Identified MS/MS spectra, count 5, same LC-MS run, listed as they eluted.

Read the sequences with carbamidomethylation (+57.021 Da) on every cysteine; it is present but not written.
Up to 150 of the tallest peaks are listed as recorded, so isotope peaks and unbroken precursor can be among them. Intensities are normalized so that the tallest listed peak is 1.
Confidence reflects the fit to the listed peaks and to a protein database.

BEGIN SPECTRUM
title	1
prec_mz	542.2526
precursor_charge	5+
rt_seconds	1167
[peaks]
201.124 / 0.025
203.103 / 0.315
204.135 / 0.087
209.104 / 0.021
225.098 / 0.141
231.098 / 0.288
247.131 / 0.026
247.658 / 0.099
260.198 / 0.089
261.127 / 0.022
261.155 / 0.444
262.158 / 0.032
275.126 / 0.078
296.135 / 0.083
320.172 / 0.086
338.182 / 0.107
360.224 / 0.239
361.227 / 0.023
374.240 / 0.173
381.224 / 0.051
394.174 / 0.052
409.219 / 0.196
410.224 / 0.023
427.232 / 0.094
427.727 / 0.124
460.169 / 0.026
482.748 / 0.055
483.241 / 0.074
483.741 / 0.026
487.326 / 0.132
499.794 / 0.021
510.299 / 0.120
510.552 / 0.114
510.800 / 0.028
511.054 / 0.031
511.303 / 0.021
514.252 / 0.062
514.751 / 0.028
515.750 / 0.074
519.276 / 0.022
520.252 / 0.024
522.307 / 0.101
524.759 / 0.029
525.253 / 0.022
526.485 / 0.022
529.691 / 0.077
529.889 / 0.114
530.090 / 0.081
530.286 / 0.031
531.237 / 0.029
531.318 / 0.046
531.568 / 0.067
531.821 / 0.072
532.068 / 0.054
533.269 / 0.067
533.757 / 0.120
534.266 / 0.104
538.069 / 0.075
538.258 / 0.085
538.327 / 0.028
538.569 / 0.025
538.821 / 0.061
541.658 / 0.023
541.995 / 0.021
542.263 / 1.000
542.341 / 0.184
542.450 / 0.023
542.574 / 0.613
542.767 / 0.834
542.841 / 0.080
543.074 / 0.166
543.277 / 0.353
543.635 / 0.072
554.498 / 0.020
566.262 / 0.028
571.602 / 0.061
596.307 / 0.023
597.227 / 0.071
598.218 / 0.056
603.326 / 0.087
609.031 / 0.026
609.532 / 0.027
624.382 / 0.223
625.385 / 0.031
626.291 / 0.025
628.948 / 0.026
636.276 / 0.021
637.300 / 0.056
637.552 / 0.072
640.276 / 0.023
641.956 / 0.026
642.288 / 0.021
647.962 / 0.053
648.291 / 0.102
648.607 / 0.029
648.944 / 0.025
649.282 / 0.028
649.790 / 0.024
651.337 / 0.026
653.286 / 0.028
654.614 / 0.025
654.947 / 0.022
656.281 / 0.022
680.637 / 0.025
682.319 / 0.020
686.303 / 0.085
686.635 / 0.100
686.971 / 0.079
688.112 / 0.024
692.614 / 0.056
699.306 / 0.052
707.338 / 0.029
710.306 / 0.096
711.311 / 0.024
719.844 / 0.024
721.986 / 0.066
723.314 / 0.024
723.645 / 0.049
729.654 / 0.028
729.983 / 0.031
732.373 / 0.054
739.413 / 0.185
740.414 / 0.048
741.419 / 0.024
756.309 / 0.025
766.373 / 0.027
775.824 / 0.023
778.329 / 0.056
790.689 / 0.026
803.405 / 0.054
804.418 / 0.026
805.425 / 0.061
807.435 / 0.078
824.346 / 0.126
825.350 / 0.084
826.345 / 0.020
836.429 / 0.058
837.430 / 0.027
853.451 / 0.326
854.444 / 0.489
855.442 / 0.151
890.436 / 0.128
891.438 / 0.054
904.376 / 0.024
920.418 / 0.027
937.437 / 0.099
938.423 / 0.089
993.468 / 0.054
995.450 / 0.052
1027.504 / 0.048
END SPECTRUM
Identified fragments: {"204.135": "y2 +GK", "261.155": "y3 +G", "360.224": "y4 +V", "603.326": "y6 +GW", "732.373": "y7 +E", "803.405": "y8 +A", "890.436": "y9 +S", "1027.504": "y10 +H", "514.252": "y10++", "719.844": "y13++ +HHH", "571.602": "y15+++ +HH", "628.948": "y17+++ +GD", "647.962": "y18+++ +G", "686.303": "y19+++ +D", "790.689": "y22+++ +ALE", "201.124": "b2 +LS", "338.182": "b3 +H", "409.219": "b4 +A", "522.307": "b5 +L", "651.337": "b6 +E", "766.373": "b7 +D", "995.450": "b10 +GGD", "320.172": "b3-H2O", "381.224": "a4", "296.135": "int. SHA", "262.158": "y3 M+1", "361.227": "y4 M+1", "410.224": "b4 M+1", "514.751": "y10++ M+1", "648.291": "y18+++ M+1", "686.635": "y19+++ M+1", "686.971": "y19+++ M+2", "891.438": "y9 M+1"}
Putative peptide: LSHALEDGGDHHHHHHSAEGWVGGK (confident, 99%)

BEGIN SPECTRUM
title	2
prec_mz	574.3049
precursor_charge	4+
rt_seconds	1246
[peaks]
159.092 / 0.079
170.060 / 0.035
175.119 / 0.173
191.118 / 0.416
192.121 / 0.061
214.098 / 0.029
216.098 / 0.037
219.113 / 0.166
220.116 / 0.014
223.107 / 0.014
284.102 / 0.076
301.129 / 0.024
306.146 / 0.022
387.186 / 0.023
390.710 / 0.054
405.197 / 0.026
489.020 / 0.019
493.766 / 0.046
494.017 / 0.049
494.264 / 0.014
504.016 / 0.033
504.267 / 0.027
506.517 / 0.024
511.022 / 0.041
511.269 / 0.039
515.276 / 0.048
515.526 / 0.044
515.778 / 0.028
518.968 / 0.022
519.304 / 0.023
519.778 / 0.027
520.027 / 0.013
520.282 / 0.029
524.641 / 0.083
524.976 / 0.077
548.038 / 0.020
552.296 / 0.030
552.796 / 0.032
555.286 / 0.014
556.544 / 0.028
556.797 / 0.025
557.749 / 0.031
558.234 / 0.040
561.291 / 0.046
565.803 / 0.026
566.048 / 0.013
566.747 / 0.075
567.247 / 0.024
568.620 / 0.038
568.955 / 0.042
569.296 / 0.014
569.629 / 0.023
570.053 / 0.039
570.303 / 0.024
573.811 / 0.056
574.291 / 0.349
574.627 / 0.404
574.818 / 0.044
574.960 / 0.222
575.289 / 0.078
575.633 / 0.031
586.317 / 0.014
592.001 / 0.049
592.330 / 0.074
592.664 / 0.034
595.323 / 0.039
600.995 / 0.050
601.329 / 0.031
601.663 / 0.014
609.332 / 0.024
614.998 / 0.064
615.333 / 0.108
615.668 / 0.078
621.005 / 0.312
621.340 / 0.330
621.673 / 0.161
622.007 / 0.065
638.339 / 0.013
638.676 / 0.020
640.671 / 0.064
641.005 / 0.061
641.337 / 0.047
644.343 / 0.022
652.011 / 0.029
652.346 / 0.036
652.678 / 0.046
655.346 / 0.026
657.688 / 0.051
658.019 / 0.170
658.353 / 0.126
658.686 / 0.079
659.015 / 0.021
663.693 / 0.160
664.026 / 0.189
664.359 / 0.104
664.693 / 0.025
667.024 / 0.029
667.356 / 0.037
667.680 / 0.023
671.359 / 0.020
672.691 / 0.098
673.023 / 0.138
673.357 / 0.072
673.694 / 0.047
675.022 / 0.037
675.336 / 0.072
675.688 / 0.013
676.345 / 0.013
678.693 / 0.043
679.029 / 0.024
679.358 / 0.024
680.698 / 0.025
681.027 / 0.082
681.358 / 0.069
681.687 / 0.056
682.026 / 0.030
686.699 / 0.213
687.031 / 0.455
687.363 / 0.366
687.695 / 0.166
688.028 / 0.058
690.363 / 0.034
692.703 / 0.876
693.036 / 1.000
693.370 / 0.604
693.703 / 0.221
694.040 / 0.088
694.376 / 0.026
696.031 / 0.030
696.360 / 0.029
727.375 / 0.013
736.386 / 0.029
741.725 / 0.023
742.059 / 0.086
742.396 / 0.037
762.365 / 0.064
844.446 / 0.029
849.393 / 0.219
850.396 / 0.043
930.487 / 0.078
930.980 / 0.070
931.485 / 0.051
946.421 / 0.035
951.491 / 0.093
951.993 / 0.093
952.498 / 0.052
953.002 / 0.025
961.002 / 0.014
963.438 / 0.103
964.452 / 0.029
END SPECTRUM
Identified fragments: {"175.119": "y1 +R", "595.323": "y10++", "524.641": "y13+++ +LIR", "621.005": "y16+++ +SSD", "663.693": "y17+++ +Q", "692.703": "y18+++ +S", "519.778": "y18++++", "741.725": "y19+++ +F", "556.544": "y19++++", "219.113": "b2 +AF", "306.146": "b3 +S", "586.317": "y10-H2O++", "191.118": "a2", "570.053": "parent-NH3++++", "192.121": "a2 M+1", "220.116": "b2 M+1", "520.027": "y18++++ M+1", "520.282": "y18++++ M+2", "524.976": "y13+++ M+1", "556.797": "y19++++ M+1", "570.303": "parent-NH3++++ M+1", "621.340": "y16+++ M+1", "621.673": "y16+++ M+2", "622.007": "y16+++ M+3", "664.026": "y17+++ M+1", "664.359": "y17+++ M+2", "664.693": "y17+++ M+3", "693.036": "y18+++ M+1", "693.370": "y18+++ M+2", "693.703": "y18+++ M+3"}
Putative peptide: AFSQSSDLIRHQRTHAAGRR (fairly confident, 90%)

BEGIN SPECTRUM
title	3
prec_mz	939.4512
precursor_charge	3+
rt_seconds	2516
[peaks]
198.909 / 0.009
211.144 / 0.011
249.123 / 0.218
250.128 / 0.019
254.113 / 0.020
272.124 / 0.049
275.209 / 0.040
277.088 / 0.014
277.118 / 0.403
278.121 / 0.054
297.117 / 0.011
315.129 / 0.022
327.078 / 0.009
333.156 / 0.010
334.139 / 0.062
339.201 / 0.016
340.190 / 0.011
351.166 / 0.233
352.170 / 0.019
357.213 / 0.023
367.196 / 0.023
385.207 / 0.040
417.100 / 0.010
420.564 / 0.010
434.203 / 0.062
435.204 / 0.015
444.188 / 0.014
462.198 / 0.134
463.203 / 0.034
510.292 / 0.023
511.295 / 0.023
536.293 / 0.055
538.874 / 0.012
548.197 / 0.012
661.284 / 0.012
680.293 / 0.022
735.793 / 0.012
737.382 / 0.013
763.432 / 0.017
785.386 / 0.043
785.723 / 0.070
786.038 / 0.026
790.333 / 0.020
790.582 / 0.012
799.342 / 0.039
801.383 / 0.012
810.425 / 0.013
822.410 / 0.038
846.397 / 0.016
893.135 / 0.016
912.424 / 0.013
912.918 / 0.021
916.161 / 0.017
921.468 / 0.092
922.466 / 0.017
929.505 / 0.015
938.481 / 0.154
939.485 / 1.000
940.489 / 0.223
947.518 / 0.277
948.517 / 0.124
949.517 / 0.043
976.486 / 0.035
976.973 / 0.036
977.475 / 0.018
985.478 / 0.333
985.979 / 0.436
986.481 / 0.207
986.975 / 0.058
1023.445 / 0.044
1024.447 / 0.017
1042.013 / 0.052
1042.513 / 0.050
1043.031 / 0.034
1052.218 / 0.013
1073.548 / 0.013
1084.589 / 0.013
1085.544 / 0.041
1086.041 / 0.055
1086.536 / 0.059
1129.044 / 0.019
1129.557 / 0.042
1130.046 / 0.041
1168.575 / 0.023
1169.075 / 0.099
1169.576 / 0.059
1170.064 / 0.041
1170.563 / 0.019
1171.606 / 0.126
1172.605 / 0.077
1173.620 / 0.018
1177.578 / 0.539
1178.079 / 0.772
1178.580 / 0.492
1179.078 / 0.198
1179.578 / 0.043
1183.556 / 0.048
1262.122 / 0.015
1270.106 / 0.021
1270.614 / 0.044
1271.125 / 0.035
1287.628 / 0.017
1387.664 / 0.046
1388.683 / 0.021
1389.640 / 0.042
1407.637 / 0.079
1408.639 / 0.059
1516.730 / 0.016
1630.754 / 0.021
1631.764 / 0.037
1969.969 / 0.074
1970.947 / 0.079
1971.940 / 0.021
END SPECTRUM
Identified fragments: {"275.209": "y2 +KK", "763.432": "y7", "947.518": "y9 +PS", "1084.589": "y10 +H", "1171.606": "y11 +S", "1387.664": "y13 +TD", "1516.730": "y14 +E", "1630.754": "y15 +N", "1969.969": "y18 +PLE", "985.478": "y18++", "1042.013": "y19++ +L", "1085.544": "y20++ +S", "1129.044": "y21++ +S", "1177.578": "y22++ +P", "1270.106": "y24++ +GQ", "277.118": "b2 +FE", "334.139": "b3 +G", "462.198": "b4 +Q", "846.397": "b8", "929.505": "y9-H2O", "976.486": "y18-H2O++", "976.973": "y18-NH3++", "1169.075": "y22-NH3++", "444.188": "b4-H2O", "1168.575": "b11-NH3", "249.123": "a2", "434.203": "a4", "211.144": "int. LP", "254.113": "int. PSS-H2O", "272.124": "int. PSS", "297.117": "int. EGQ-H2O", "315.129": "int. EGQ", "340.190": "int. PLE", "385.207": "int. PSSL", "250.128": "a2 M+1", "278.121": "b2 M+1", "435.204": "a4 M+1", "463.203": "b4 M+1", "948.517": "y9 M+1", "949.517": "y9 M+2", "977.475": "y18-NH3++ M+1", "985.979": "y18++ M+1", "986.481": "y18++ M+2", "986.975": "y18++ M+3", "1042.513": "y19++ M+1", "1086.041": "y20++ M+1", "1086.536": "y20++ M+2", "1169.576": "y22-NH3++ M+1", "1172.605": "y11 M+1", "1178.079": "y22++ M+1", "1178.580": "y22++ M+2", "1179.078": "y22++ M+3", "1270.614": "y24++ M+1", "1271.125": "y24++ M+2", "1631.764": "y15 M+1"}
Putative peptide: FEGQPSSLPLENETDSHPSSSNTVKK selected as M+1 (fairly confident, 90%)

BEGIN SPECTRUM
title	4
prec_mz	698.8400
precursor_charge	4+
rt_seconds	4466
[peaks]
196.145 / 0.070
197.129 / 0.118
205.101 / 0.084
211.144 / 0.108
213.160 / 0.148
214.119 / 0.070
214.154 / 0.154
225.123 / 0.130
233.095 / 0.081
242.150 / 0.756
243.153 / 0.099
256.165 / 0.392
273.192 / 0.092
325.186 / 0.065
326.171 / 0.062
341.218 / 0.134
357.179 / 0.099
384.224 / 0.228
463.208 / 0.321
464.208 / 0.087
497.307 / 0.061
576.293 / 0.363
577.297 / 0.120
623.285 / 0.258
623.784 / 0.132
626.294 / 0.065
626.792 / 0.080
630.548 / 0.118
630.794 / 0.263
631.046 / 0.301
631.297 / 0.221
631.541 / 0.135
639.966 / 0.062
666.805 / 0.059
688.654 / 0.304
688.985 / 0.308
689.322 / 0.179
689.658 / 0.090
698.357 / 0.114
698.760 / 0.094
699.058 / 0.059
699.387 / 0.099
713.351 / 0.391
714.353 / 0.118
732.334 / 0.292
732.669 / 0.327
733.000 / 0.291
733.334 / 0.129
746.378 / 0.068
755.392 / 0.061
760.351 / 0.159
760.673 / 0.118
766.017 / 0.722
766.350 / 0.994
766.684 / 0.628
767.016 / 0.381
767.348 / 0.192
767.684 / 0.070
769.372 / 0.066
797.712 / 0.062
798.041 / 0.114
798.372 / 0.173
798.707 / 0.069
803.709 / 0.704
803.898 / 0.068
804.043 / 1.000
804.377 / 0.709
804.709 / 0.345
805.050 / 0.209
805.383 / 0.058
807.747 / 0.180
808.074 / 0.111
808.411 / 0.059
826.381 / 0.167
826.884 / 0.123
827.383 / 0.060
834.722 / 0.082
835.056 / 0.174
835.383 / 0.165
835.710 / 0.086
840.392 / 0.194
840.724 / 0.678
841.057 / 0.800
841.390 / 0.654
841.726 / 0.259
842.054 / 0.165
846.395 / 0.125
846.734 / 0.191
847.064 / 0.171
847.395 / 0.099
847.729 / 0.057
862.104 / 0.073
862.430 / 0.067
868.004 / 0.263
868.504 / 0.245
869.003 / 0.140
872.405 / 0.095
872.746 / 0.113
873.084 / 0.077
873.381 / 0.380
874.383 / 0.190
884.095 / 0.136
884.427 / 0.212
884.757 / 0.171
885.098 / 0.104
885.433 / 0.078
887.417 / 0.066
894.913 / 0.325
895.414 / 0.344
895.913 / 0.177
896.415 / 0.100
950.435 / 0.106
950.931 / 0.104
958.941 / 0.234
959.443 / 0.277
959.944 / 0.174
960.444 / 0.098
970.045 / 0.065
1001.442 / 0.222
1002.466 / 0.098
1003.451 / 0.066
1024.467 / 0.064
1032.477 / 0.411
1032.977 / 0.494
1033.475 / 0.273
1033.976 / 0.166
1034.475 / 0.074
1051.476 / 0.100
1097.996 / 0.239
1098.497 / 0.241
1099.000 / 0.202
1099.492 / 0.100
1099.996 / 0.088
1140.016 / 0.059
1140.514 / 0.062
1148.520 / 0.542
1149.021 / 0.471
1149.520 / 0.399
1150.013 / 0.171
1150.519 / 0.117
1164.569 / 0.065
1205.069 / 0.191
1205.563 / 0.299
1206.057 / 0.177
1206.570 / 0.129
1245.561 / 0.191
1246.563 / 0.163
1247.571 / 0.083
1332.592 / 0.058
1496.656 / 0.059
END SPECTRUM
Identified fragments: {"463.208": "y3 +CQR", "576.293": "y4 +I", "713.351": "y5 +H", "357.179": "y5++", "873.381": "y6 +C", "1001.442": "y7 +Q", "1148.520": "y8 +F", "1245.561": "y9 +P", "623.285": "y9++", "1332.592": "y10 +S", "666.805": "y10++", "826.381": "y12++ +RY", "894.913": "y13++ +H", "958.941": "y14++ +Q", "1032.477": "y15++ +F", "688.654": "y15+++", "1097.996": "y16++ +M", "732.334": "y16+++", "766.017": "y17+++ +T", "1205.069": "y18++ +L", "803.709": "y18+++", "846.395": "y19+++ +Q", "884.095": "y20+++ +L", "256.165": "b2 +[Carbamyl]-VL", "384.224": "b3 +Q", "497.307": "b4 +L", "950.435": "y14-NH3++", "1140.016": "y17-NH3++", "205.101": "int. TM-CO", "214.154": "int. LQ-CO", "233.095": "int. TM", "242.150": "int. LQ", "243.153": "int. LQ M+1", "464.208": "y3 M+1", "577.297": "y4 M+1", "623.784": "y9++ M+1", "688.985": "y15+++ M+1", "689.322": "y15+++ M+2", "689.658": "y15+++ M+3", "714.353": "y5 M+1", "732.669": "y16+++ M+1", "733.000": "y16+++ M+2", "733.334": "y16+++ M+3", "766.350": "y17+++ M+1", "766.684": "y17+++ M+2", "767.016": "y17+++ M+3", "804.043": "y18+++ M+1", "804.377": "y18+++ M+2", "804.709": "y18+++ M+3", "826.884": "y12++ M+1", "827.383": "y12++ M+2", "846.734": "y19+++ M+1", "847.064": "y19+++ M+2", "847.395": "y19+++ M+3", "874.383": "y6 M+1", "884.427": "y20+++ M+1", "884.757": "y20+++ M+2", "885.098": "y20+++ M+3", "895.414": "y13++ M+1", "895.913": "y13++ M+2", "896.415": "y13++ M+3", "950.931": "y14-NH3++ M+1", "959.443": "y14++ M+1", "959.944": "y14++ M+2", "960.444": "y14++ M+3", "1032.977": "y15++ M+1", "1033.475": "y15++ M+2", "1033.976": "y15++ M+3", "1098.497": "y16++ M+1", "1099.000": "y16++ M+2", "1099.492": "y16++ M+3", "1140.514": "y17-NH3++ M+1", "1149.520": "y8 M+1", "1150.519": "y8 M+2", "1205.563": "y18++ M+1", "1206.057": "y18++ M+2", "1206.570": "y18++ M+3", "1246.563": "y9 M+1", "1247.571": "y9 M+2"}
Putative peptide: [Carbamyl]-VLQLTMFQHRYSPFQCHICQR (confident, 99%)

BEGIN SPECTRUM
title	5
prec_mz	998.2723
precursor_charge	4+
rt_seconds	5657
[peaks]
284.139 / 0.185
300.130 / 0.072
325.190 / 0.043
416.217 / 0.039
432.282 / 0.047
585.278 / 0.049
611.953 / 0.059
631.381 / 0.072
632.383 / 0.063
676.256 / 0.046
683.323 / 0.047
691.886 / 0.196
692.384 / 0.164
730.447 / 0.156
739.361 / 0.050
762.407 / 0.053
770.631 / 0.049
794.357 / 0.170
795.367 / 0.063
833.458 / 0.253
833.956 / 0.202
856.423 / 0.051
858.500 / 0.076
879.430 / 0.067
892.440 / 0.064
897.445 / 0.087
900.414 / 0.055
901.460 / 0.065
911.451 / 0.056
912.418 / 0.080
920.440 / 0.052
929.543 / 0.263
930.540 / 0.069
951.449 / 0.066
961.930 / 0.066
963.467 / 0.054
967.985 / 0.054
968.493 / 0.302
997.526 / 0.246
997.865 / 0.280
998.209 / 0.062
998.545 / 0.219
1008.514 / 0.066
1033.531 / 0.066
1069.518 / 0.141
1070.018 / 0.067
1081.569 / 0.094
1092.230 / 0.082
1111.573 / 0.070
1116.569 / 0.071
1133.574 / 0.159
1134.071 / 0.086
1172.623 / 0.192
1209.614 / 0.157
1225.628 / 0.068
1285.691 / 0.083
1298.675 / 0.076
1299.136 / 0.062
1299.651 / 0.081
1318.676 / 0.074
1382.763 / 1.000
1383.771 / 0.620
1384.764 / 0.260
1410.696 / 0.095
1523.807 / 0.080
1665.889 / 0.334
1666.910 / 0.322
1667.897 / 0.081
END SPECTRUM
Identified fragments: {"432.282": "y4", "631.381": "y6 +QA", "730.447": "y7 +V", "858.500": "y8 +Q", "929.543": "y9 +A", "1172.623": "y11 +NE", "1285.691": "y12 +L", "1382.763": "y13 +P", "691.886": "y13++", "1665.889": "y15 +PW", "833.458": "y15++", "300.130": "b4", "683.323": "b8", "897.445": "b10 +TL", "968.493": "b11 +A", "1081.569": "b12 +L", "1209.614": "b13 +Q", "1410.696": "b15 +SN", "1523.807": "b16 +I", "879.430": "b10-H2O", "951.449": "b11-NH3", "284.139": "int. PW", "416.217": "int. SNIT", "632.383": "y6 M+1", "692.384": "y13++ M+1", "833.956": "y15++ M+1", "930.540": "y9 M+1", "1383.771": "y13 M+1", "1384.764": "y13 M+2"}
Putative peptide: GAGNPQASTLALQSNITQCLLGQPWPLNEAQVQASVVK selected as M+1 (fairly confident, 90%)

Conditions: The sample is from Homo sapiens. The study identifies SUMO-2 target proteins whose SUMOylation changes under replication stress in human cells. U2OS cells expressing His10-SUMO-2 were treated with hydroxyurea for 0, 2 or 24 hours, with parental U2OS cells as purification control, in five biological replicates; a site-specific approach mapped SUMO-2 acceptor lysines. Experimental condition: strain: U2OS; treatment: hydroxyurea; time: 24 h; extract: His10-SUMO-2 conjugate purification (denaturing). The proteins were cleaved with trypsin. MS2 fragmentation method: HCD.